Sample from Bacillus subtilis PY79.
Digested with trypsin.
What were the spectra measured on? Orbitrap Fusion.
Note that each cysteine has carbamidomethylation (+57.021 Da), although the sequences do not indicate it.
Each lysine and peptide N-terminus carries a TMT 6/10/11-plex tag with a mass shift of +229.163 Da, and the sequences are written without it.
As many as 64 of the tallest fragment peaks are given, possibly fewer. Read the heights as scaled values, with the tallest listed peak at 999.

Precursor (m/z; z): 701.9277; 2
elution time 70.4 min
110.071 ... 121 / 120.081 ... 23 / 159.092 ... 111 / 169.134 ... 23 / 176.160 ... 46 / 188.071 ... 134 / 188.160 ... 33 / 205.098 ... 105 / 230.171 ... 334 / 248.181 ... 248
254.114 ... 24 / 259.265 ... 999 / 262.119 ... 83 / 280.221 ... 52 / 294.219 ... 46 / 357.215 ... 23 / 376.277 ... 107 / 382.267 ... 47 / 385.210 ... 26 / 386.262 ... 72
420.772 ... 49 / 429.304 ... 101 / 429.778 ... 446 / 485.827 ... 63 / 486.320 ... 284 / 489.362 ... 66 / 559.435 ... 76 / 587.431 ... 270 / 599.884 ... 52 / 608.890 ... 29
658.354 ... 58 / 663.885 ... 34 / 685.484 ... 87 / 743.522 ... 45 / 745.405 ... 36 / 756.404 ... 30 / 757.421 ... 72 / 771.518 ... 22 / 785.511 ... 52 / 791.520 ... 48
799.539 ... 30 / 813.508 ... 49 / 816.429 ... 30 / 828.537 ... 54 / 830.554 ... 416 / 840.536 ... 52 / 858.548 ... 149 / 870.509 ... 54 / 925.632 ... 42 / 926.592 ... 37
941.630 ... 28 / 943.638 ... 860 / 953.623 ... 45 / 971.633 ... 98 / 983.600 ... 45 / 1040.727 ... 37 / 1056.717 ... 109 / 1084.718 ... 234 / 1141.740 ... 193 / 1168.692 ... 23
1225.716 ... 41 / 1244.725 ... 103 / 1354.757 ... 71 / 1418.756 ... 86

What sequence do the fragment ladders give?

With m/z 701.9277 and charge 2+, the precursor has a neutral mass of 1401.841 Da.

y series (read from the C-terminus; start 19.018, water plus a proton):
y1 205.098: +186.080 = W
y2 262.119: +57.021 = G
y? 816.429: +554.310 = a stretch of undetermined residues
Final y -> MH+: 586.42 = K(+229.16) with the terminal +229.16

The b ions, taken from the N-terminus, build up from a proton (1.007):
b1 587.431: +586.424 = K(+229.16) with the terminal +229.16
b3 771.518: +184.087 = a gap that fits P + S (order open)
b4 858.548: +87.030 = S
b5 971.633: +113.085 = L/I
b6 1084.718: +113.085 = L/I
b7 1141.740: +57.022 = G
How far from the last b ion to MH+ minus water? 243.10 = a gap that fits D + Q, or E + N, or G + W (order open)

The steps fix K(184.087 Da)SLLGGW, where a mass stands for residues that they leave open. L is written for L/I.

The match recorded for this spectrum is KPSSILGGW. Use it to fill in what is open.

- PS: calculated 184.085, observed 184.087
Its calculated mass is 1401.839 Da, and the precursor gives 1401.841.

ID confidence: confident, 99%
Identified fragments:
159.092  imm. W
205.098  y1
230.171  whole tag
262.119  y2
385.210  int(PSSI)
420.772  b4-H2O++
429.778  b4++
486.320  b5++
559.435  a1
587.431  b1
599.884  b8++
743.522  a3
771.518  b3
816.429  y8
830.554  a4
840.536  b4-H2O
858.548  b4
943.638  a5
953.623  b5-H2O
971.633  b5
1056.717  a6
1084.718  b6
1141.740  b7